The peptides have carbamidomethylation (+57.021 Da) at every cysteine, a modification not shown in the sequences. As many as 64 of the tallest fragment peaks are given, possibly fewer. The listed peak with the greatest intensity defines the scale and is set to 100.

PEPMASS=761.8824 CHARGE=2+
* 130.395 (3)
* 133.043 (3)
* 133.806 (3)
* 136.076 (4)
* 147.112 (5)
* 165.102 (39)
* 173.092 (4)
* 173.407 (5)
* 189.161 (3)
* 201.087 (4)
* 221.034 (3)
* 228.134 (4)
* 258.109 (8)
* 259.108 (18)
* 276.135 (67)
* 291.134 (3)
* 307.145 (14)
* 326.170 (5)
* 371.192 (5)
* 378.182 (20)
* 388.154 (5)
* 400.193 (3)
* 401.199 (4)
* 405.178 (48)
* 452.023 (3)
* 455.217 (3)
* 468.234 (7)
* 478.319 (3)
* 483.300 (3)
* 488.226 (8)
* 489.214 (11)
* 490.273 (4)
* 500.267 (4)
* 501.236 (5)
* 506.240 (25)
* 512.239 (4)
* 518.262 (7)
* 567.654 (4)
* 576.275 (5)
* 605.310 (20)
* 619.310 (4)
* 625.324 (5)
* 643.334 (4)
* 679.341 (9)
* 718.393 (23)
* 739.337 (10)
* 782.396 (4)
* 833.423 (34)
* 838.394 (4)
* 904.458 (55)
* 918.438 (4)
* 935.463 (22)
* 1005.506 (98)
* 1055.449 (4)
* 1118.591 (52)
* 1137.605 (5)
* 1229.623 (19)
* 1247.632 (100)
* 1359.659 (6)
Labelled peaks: y1 +K = 147.112, y2 +C = 307.145, y3 +A = 378.182, y4 +Q = 506.240, y5 +V = 605.310, y6 +L = 718.393, y7 +D = 833.423, y8 +A = 904.458, y9 +T = 1005.506, y10 +L = 1118.591, y11 +E = 1247.632, b2 +FQ = 276.135, b3 +E = 405.178, b4 +L = 518.262, b5 +T = 619.310, y4-H2O = 488.226, y4-NH3 = 489.214, y11-H2O = 1229.623, y12-H2O++ = 679.341, b2-NH3 = 259.108, b3-NH3 = 388.154, b4-NH3 = 501.236, TA internal = 173.092, VQ internal = 228.134, QE internal = 258.109, QEL internal = 371.192, C(cam) immonium = 133.043
What it could be:
1. FQELTADLVQACK, 99%
Elemental formula: C66H107N17O22S; Intensity explained: 78%; Cleavages seen: 11 of 12; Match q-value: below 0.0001; Observed mass: 1521.750 Da; Residues whose order the peaks leave open: F1-Q2

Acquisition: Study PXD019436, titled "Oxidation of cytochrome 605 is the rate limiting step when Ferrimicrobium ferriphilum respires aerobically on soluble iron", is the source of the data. Species sampled: Ferrimicrobium acidiphilum DSM 19497. Experimental condition: strain: DSM 19497; material: cells. The digesting enzyme was trypsin. Instrument: Orbitrap Fusion, HCD.